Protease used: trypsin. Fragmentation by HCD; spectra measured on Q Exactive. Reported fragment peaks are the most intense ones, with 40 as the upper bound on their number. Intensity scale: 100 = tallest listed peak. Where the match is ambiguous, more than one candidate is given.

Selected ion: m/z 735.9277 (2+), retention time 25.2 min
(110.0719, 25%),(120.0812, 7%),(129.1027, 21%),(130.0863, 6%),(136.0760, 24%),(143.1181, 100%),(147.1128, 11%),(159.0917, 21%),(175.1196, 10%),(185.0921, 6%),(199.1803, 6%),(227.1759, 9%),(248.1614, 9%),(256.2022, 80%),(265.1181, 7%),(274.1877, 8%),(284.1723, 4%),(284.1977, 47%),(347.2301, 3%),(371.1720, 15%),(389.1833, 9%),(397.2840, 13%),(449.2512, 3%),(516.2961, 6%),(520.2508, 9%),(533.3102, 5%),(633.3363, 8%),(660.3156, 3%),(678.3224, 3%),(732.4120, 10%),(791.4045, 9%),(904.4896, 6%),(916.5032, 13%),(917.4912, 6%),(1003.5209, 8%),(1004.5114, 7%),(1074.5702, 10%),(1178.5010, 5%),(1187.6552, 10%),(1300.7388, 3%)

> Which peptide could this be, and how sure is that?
{"(+57.02)-ILIASPSPTHIHK": 0.85}

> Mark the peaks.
{"110.0719": "imm(H)", "129.1027": "y1-H2O", "130.0863": "y1-NH3", "143.1181": "a1", "147.1128": "y1", "185.0921": "int(SP)", "199.1803": "int(LI-CO)", "227.1759": "int(LI)", "256.2022": "a2", "284.1723": "y2", "284.1977": "b2", "397.2840": "b3", "449.2512": "int(PTHI)", "520.2508": "int(PSPTH)", "633.3363": "int(PSPTHI)", "732.4120": "y6", "916.5032": "y8", "1003.5209": "y9", "1074.5702": "y10", "1300.7388": "y12"}

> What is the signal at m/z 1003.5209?
Ion: y9. m/z: 1003.5209. Corresponds to the last 9 residues (SPSPTHIHK), charge 1+.